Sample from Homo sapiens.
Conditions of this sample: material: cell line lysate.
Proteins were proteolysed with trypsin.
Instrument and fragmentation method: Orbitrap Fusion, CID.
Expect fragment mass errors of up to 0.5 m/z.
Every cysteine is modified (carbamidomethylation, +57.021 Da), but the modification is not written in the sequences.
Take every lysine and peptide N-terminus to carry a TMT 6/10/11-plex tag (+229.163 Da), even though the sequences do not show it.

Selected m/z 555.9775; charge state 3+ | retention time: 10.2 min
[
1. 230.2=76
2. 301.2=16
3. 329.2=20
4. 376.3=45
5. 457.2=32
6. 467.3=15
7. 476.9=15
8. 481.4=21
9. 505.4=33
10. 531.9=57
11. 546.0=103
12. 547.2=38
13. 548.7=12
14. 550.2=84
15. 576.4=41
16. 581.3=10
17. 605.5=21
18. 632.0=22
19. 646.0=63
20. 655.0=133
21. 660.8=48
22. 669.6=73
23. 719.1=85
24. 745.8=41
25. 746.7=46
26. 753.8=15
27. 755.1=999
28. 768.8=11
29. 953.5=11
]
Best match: VQLSGPQEAEK with a sodium ion in place of a proton (+21.982 Da); the site is not settled
P(correct): 0.90
Organism: Homo sapiens; Observed mass: 1664.911 Da
Ion assignments: 329.2 -> b1; 376.3 -> y1; 457.2 -> b2; 546.0 -> b8(2+); 550.2 -> parent-18(3+); 576.4 -> y3; 605.5 -> y9(2+); 646.0 -> b10(2+); 669.6 -> y10(2+)